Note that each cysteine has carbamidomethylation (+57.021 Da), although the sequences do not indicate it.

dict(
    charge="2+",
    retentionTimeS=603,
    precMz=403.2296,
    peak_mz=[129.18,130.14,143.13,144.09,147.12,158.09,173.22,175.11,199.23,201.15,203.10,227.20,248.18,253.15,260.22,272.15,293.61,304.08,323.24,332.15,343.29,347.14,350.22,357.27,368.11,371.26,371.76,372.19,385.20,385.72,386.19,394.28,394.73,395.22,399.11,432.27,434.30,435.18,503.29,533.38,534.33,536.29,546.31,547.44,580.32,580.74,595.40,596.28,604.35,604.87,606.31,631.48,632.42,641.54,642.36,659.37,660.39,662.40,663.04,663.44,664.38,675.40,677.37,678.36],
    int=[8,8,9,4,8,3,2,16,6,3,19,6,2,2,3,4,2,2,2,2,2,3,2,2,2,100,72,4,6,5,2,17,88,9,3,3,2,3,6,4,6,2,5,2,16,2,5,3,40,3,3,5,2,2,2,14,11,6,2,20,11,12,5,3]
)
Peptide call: SIAVYPR
Estimated probability: 70%
Measured neutral mass: 804.445 Da
Fragment assignments: y1-NH3+ 158.09; y1+ 175.11; b2+ 201.15; b4+ 371.26; p-H2O++ 394.73; y3+ 435.18; b6+ 631.48; b6+ iso1 632.42

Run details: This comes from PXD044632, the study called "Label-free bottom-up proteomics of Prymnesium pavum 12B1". The material is from Prymnesium parvum. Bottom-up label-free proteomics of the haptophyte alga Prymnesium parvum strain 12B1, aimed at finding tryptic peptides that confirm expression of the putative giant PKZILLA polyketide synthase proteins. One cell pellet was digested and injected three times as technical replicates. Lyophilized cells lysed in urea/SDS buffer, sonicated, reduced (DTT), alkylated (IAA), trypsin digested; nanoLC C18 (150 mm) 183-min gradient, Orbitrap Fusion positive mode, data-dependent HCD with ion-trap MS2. Sample conditions: strain: 12B1; material: lyophilized cell pellet; extract: tryptic peptides (urea/SDS lysate). The peptides result from digestion with trypsin. Fragmentation: CID; instrument: Orbitrap Fusion. Fragment m/z values are accurate only to about 0.5.